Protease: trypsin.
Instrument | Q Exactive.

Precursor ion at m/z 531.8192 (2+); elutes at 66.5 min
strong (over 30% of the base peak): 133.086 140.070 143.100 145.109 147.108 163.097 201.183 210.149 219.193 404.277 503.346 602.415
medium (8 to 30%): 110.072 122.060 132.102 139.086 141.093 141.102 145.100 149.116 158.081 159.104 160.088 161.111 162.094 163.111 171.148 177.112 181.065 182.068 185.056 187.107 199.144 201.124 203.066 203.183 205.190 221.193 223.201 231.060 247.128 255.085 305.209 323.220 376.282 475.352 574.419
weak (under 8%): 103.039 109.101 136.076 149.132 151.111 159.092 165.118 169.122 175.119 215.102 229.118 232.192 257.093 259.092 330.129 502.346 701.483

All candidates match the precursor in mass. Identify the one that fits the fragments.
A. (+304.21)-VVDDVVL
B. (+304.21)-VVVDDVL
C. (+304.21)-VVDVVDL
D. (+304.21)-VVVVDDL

Answer: D ((+304.21)-VVVVDDL). Matched ions (b and y): 3 for A, 4 for B, 4 for C and 6 for D.

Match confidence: confident, 98%
What each peak is: {"132.102": "y1", "247.128": "y2", "404.277": "b1", "503.346": "b2", "602.415": "b3", "701.483": "b4", "229.118": "y2-H2O", "376.282": "a1", "475.352": "a2", "574.419": "a3", "330.129": "int(VDD)", "305.209": "cleaved tag"}